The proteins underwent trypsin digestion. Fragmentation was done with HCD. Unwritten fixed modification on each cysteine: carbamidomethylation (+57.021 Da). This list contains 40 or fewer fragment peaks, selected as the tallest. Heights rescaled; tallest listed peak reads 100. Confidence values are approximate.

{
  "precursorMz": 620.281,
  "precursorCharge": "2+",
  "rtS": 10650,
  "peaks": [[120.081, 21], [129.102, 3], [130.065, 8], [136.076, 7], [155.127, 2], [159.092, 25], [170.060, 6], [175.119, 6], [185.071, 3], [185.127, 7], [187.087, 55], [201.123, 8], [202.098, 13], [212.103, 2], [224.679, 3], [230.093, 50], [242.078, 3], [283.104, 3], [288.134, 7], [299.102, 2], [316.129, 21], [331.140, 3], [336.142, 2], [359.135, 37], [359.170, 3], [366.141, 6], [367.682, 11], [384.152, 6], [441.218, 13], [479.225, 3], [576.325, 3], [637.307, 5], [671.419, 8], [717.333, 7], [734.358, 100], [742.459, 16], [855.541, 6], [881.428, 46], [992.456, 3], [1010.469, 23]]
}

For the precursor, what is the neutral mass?
Neutral mass: 1238.547 Da; formula: (m/z − 1.00728) × 2.

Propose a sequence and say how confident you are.
[Carbamyl]-WEFPNFNSR
Confidence: secure, 99%

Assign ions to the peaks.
{"immonium F": 120.081, "immonium W": 159.092, "y(1)": 175.119, "a(1)": 202.098, "int. PN": 212.103, "b(1)": 230.093, "a(2)": 331.140, "b(2)": 359.135, "y(3)-NH3": 359.170, "y(6)²⁺": 367.682, "y(7)²⁺": 441.218, "y(5)": 637.307, "y(6)-NH3": 717.333, "y(6)": 734.358, "y(7)": 881.428, "y(8)-H2O": 992.456, "y(8)": 1010.469}